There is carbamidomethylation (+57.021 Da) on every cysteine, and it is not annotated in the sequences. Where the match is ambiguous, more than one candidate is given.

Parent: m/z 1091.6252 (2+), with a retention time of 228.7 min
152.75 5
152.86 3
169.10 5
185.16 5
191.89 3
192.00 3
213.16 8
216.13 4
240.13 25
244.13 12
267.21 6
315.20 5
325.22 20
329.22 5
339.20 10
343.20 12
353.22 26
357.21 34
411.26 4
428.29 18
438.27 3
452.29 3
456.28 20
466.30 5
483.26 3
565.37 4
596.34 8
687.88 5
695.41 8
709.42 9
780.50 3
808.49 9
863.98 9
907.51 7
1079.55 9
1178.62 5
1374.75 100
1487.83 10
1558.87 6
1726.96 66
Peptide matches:
1. IVSGVPAAIPVVGDFMVELLR (probable, 90%)
Modified residues: none
Formula: C101H168N24O27S
Monoisotopic mass: 2181.2231 Da
Precursor error: +5.8 ppm
Explained intensity: 83%
Bonds covered: 9 of 20
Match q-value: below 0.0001
Neutral mass: 2181.236 Da
Residues the ladder does not order: I1-V2, S3-G4, P6-A7, P10-V11, G13-D14, F15-R21
Assigned peaks: 169.10 is int(PA), 185.16 is a(2), 213.16 is b(2), 240.13 is int(PAA), 244.13 is int(VSG), 329.22 is a(4), 339.20 is b(4)-H2O, 343.20 is int(VSGV), 353.22 is int(PAAI), 357.21 is b(4), 428.29 is a(5), 438.27 is b(5)-H2O, 456.28 is b(5), 687.88 is y(12)²⁺, 695.41 is b(8), 780.50 is a(9), 808.49 is b(9), 863.98 is y(16)²⁺, 907.51 is y(7), 1079.55 is y(9), 1178.62 is y(10), 1374.75 is y(12), 1487.83 is y(13), 1558.87 is y(14), 1726.96 is y(16)

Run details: The sample: organism: Synechococcus; treatment: cyanophage infection. Digestion protease: trypsin. Instrument used: Q Exactive. Fragmentation used: HCD.